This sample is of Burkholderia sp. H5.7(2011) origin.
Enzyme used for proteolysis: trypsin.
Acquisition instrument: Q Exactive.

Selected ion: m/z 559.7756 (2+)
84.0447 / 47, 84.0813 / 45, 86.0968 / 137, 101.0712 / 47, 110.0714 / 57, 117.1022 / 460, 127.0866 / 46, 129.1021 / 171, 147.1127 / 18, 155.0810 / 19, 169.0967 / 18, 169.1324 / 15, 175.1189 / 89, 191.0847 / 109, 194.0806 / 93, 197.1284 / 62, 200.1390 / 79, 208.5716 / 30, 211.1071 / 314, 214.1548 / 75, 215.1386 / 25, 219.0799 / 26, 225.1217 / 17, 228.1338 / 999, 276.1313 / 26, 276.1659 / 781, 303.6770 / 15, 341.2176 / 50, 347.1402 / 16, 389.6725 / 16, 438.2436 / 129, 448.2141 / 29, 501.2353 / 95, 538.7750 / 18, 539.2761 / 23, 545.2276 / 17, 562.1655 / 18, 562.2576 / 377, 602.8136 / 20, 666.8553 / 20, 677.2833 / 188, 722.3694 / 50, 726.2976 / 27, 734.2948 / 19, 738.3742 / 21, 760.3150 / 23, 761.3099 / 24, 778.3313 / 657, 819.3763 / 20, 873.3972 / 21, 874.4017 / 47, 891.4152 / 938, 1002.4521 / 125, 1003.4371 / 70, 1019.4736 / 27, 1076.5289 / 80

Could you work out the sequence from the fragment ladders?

A neutral mass of 1117.537 Da follows from the precursor at m/z 559.7756 with charge 2+.

Here is the y series, read from the C-terminus and starting from water plus a proton (19.018):
y1 175.1189: +156.1011 = R
y2 276.1659: +101.0470 = T
y4 448.2141: +172.0482 = perhaps D + G (order unknown)
y5 562.2576: +114.0435 = N
y6 677.2833: +115.0257 = D
y7 778.3313: +101.0480 = T
y8 891.4152: +113.0839 = L/I
y9 1019.4736: +128.0584 = Q
Taking the last y ion from MH+ leaves 99.07 = V

The b series goes from the N-terminus, and its starting value is a proton (1.007):
b2 228.1338: +227.1265 = perhaps A + R, or L/I + N, or Q + V (order unknown)
b3 341.2176: +113.0838 = L/I

These steps get as far as VQLTDN[172.0482]TR, leaving the gaps open. L stands for leucine or isoleucine, which have the same mass.

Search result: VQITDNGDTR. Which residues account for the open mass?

GD accounts for the 172.0482 gap (calc. 172.048).
Whole peptide: calculated 1117.536 Da, measured 1117.537.

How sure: 99%
Ion assignments:
84.0447  immonium Q-NH3
86.0968  immonium L/I
101.0712  immonium Q
175.1189  y1
197.1284  int IT-H2O
200.1390  a2
211.1071  b2-NH3
215.1386  int IT
228.1338  b2
276.1659  y2
341.2176  b3
389.6725  y7++
448.2141  y4
501.2353  y9-H2O++
539.2761  b5-H2O
545.2276  y5-NH3
562.2576  y5
677.2833  y6
760.3150  y7-H2O
761.3099  y7-NH3
778.3313  y7
873.3972  y8-H2O
891.4152  y8
1002.4521  y9-NH3
1019.4736  y9